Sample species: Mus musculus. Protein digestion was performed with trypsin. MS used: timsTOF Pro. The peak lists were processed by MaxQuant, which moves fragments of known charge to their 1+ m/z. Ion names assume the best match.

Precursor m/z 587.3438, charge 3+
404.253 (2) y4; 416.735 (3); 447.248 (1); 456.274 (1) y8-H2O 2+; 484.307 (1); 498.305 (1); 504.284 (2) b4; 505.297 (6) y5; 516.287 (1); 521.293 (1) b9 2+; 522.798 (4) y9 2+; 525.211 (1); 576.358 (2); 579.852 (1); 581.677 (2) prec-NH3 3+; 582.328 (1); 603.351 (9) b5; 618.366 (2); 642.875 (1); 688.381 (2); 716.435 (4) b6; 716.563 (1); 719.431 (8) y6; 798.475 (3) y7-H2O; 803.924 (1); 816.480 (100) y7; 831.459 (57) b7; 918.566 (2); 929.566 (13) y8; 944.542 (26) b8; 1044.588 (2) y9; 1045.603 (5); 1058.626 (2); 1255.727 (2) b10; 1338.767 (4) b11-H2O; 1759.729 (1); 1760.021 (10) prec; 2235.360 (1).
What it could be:
#1 KVEFVLDLPK(hib)TVTGK	very likely, 90%
Precursor error: -2.0 ppm | Matched intensity: 89% | Protein's organism: Mus musculus | Precursor neutral mass: 1759.010 Da | Order not shown by the fragments: K1-F4, V12-K15